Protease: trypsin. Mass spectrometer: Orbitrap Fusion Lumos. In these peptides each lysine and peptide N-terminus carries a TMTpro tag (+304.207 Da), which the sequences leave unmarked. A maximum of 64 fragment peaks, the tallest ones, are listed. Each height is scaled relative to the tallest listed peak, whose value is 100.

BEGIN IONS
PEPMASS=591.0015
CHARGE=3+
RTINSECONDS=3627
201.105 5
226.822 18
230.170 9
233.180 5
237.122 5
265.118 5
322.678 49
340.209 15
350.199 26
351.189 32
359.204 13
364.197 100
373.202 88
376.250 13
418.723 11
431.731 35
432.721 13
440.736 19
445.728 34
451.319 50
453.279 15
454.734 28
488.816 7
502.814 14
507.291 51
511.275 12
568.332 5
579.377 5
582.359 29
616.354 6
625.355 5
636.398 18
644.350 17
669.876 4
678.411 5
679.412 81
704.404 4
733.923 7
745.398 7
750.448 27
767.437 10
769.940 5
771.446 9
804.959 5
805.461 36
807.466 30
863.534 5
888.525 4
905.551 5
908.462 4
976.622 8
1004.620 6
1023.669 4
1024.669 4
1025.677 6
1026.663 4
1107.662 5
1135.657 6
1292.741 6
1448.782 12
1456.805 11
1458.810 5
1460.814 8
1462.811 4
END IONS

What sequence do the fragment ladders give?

Neutral precursor mass: 1769.983 Da, from m/z 591.0015 at charge 3+.

y series, reading in from the C-terminus, initial value water plus a proton (19.018):
y1 451.319: +432.301 = K(+304.21)
y2 582.359: +131.040 = M
y3 679.412: +97.053 = P
y4 750.448: +71.036 = A
y5 863.534: +113.086 = L/I
From the last y ion to the intact peptide (MH+): 907.46 = a stretch that the mass alone does not identify

Start at 1.007 (a proton) and follow the b series from the N-terminus:
b1 376.250: +375.243 = A with the terminal +304.21
b2 507.291: +131.041 = M
b3 644.350: +137.059 = H
b4 745.398: +101.048 = T
b5 908.462: +163.064 = Y

The matched sequence, AMHTYLAPMK, has a theoretical mass of 1769.982 Da. Note that the steps do not separate L from I.

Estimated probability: 0.99
Peak assignments: 451.319 [y1], 582.359 [y2], 679.412 [y3], 340.209 [y3(2+)], 750.448 [y4], 863.534 [y5], 376.250 [b1], 507.291 [b2], 644.350 [b3], 322.678 [b3(2+)], 745.398 [b4], 373.202 [b4(2+)], 908.462 [b5], 454.734 [b5(2+)], 511.275 [b6(2+)], 364.197 [b4-H2O(2+)], 445.728 [b5-H2O(2+)], 616.354 [a3], 237.122 [int TY-CO], 265.118 [int TY]
Probable co-eluting peptide: RPYIAVMGGAK, charge 3, m/z 591.02; its peaks: 579.377 [y3], 636.398 [y4], 767.437 [y5], 905.551 [b5], 1004.620 [b6], 1135.657 [b7]